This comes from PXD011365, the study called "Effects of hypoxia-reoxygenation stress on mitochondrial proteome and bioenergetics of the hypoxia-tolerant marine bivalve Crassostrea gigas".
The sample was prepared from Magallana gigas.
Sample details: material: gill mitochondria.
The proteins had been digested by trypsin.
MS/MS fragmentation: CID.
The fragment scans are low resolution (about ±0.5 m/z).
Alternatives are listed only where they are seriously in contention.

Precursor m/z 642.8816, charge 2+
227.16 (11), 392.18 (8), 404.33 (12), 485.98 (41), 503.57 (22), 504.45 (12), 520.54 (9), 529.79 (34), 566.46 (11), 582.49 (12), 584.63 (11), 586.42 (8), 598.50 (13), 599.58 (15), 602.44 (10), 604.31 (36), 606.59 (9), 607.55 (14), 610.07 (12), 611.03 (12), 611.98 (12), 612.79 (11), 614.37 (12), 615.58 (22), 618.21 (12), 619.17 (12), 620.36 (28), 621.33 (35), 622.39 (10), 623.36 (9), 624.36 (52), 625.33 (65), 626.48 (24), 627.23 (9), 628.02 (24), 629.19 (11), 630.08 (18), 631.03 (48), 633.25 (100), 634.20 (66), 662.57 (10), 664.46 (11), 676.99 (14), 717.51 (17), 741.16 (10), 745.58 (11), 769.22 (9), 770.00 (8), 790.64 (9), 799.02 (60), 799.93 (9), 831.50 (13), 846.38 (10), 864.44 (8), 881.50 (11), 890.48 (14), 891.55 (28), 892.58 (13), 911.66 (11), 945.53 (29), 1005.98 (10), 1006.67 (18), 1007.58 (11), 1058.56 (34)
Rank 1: ILLNNLTVQEK (prob. 0.99)
Elemental formula: C57H101N15O18; Calculated monoisotopic mass: 1283.7449 Da; Intensity explained: 17%; Cleavages seen: 6 of 10; Order not shown by the fragments: T7-V8, Q9-K11
Fragment assignments:
227.16 11 b(2)
392.18 8 n/a
404.33 12 y(3)
485.98 41 n/a
503.57 22 n/a
504.45 12 n/a
520.54 9 n/a
529.79 34 y(9)^2
566.46 11 n/a
582.49 12 n/a
584.63 11 n/a
586.42 8 y(10)^2 or y(5)-H2O
598.50 13 n/a
599.58 15 n/a
602.44 10 n/a
604.31 36 y(5)
606.59 9 n/a
607.55 14 n/a
610.07 12 n/a
611.03 12 n/a
611.98 12 n/a
612.79 11 n/a
614.37 12 n/a
615.58 22 n/a
618.21 12 n/a
619.17 12 n/a
620.36 28 n/a
621.33 35 n/a
622.39 10 n/a
623.36 9 n/a
624.36 52 n/a
625.33 65 n/a
626.48 24 n/a
627.23 9 n/a
628.02 24 n/a
629.19 11 n/a
630.08 18 n/a
631.03 48 n/a
633.25 100 n/a
634.20 66 n/a
662.57 10 n/a
664.46 11 b(6)-NH3
676.99 14 n/a
717.51 17 y(6)
741.16 10 n/a
745.58 11 n/a
769.22 9 n/a
770.00 8 n/a
790.64 9 n/a
799.02 60 n/a
799.93 9 n/a
831.50 13 y(7)
846.38 10 n/a
864.44 8 n/a
881.50 11 b(8)
890.48 14 n/a
891.55 28 n/a
892.58 13 n/a
911.66 11 n/a
945.53 29 y(8)
1005.98 10 n/a
1006.67 18 n/a
1007.58 11 n/a
1058.56 34 y(9)